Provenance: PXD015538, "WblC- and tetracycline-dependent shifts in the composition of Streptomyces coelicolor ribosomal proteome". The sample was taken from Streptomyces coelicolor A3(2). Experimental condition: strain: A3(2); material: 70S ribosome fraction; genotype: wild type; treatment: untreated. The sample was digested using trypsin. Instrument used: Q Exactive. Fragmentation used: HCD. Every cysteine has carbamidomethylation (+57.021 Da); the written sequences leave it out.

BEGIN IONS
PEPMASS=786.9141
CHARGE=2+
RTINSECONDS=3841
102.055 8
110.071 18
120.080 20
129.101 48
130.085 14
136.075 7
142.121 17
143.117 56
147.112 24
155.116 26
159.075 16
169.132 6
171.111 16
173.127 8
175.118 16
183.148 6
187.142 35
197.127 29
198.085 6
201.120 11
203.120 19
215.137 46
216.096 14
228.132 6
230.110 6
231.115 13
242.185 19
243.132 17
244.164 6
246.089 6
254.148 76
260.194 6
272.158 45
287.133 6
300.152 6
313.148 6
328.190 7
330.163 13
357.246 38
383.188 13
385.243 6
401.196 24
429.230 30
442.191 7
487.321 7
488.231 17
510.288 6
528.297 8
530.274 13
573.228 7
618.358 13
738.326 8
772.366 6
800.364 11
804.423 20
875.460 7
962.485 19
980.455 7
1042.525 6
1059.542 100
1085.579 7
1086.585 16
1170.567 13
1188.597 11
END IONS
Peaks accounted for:
147.112	y(1) +K
260.194	y(2) +L
487.321	y(4) +NL
618.358	y(5) +M
804.423	y(7) +GE
875.460	y(8) +A
962.485	y(9) +S
1059.542	y(10) +P
530.274	y(10)^2
1188.597	y(11) +E
215.137	b(2) +IT
272.158	b(3) +G
385.243	b(4) +I
129.101	y(1)-H2O
130.085	y(1)-NH3
242.185	y(2)-H2O
429.230	y(8)-H2O^2
1042.525	y(10)-NH3
1170.567	y(11)-H2O
197.127	b(2)-H2O
254.148	b(3)-H2O
187.142	a(2)
244.164	a(3)
357.246	a(4)
143.117	internal GI-CO
159.075	internal TG
171.111	internal GI
198.085	internal SAG-H2O
216.096	internal SAG
228.132	internal NL
243.132	internal IE
246.089	internal MN
300.152	internal GIE
313.148	internal PSAG
442.191	internal PSAGE
573.228	internal PSAGEM
102.055	imm. E
Possible sequences:
1) ITGIEPSAGEMNLLK 0.99
Chemical formula: C68H117N17O23S
Explained intensity: 71%
Protein's organism: Streptomyces coelicolor
Order not fixed by the main ion series: I1-T2, G9-E10, N12-L13